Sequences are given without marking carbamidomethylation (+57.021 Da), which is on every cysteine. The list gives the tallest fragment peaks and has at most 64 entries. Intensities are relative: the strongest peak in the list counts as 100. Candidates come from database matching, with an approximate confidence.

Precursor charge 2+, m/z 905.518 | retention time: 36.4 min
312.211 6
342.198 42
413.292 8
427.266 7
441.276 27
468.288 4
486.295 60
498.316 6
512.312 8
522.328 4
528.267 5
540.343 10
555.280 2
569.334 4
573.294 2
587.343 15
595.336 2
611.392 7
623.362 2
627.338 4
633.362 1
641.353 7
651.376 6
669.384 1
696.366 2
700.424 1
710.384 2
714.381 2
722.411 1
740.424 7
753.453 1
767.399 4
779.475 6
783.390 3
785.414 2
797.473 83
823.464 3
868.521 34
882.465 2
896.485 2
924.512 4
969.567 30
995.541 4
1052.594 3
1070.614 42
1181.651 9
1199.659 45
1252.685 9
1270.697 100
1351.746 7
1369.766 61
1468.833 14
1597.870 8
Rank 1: IVEVVAETTAPLTPIEK - 99%
Mods: none
Share of listed intensity explained: 82%
Bonds covered: 12 of 16
Residues the ladder does not order: I1-V2, P14-K17
Peak assignments:
y12	1270.70
y7	797.47
y13	1369.77
y4	486.30
y11	1199.66
y10	1070.61
y8	868.52
y9	969.57
b4	441.28
y5	587.34
y14	1468.83
b5	540.34
y11-H2O	1181.65
y12-H2O	1252.69
y15	1597.87
y13-H2O	1351.75
b7	740.42
y7-H2O	779.48
int PLTPIE	651.38
y4-H2O	468.29
b5-H2O	522.33
b9-H2O	924.51
y12-NH3++	627.34
b10-H2O	995.54
y5-H2O	569.33
b8-H2O	823.46
b7-H2O	722.41
y6	700.42

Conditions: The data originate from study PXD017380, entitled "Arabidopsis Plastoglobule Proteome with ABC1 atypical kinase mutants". Species of origin: Arabidopsis thaliana. Sample conditions: strain: Col-0; time: 2.5 weeks growth; medium: soil, 16 hour photoperiod. The protein sample was treated with trypsin for digestion. Instrument for these spectra: Q Exactive.